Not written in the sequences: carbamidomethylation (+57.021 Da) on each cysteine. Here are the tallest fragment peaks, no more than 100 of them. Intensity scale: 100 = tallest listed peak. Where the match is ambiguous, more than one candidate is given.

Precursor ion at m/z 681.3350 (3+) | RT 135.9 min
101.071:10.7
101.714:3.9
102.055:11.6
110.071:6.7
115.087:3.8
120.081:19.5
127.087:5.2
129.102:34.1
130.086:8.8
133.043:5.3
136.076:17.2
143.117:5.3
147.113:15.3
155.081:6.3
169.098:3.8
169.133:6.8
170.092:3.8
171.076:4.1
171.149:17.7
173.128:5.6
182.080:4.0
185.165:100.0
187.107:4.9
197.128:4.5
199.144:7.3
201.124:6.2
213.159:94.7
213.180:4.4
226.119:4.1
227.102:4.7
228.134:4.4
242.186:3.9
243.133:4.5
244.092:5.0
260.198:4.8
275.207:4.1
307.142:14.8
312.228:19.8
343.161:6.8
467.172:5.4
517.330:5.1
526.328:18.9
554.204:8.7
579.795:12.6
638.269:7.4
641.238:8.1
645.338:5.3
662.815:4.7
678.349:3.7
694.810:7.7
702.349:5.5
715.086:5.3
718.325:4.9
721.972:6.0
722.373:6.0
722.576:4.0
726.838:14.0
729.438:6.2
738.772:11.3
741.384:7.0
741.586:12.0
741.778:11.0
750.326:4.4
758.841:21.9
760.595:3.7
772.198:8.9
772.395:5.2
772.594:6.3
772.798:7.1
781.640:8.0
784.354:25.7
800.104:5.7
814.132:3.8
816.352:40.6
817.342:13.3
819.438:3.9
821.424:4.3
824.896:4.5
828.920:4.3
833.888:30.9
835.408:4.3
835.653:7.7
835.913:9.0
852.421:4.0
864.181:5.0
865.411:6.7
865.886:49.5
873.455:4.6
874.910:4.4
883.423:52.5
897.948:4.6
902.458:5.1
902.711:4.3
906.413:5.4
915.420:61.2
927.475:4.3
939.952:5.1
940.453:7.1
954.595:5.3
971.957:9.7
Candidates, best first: {"VLVVDQLSM[+15.9949]RMLSSCCK": "low, 60%", "VLVVDQLSMRM[+15.9949]LSSCCK": "low, 40%"}
Too few site-determining ions to place the modification firmly.
Protein match: Syntaxin-binding protein 1 (STXBP1, P61764)
Organism: Homo sapiens
Matched peaks (first sequence): 101.071 (Q immonium), 129.102 (y1-H2O), 130.086 (y1-NH3), 133.043 (C(cam) immonium), 147.113 (y1), 171.149 (internal VV-CO), 173.128 (internal LS-CO), 185.165 (a2), 199.144 (internal VV), 201.124 (internal LS), 213.159 (b2), 244.092 (internal DQ), 307.142 (y2), 312.228 (b3), 343.161 (internal VDQ), 467.172 (y3), 526.328 (b5), 554.204 (y4), 638.269 (y10++), 641.238 (y5), 662.815 (y11-CH4SO++), 694.810 (y11++), 726.838 (y12-CH4SO++), 750.326 (y12-NH3++), 758.841 (y12++), 784.354 (y13-CH4SO++), 816.352 (y13++), 833.888 (y14-CH4SO++), 865.886 (y14++), 883.423 (y15-CH4SO++), 906.413 (y15-H2O++), 915.420 (y15++), 971.957 (y16++)

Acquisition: The sample under study is from Homo sapiens. The sample: material: brain; extract: sarkosyl-insoluble fraction; method: label-free LC-MS/MS, Q Exactive Plus. Cleavage enzyme: trypsin. Note that fragmentation was by HCD.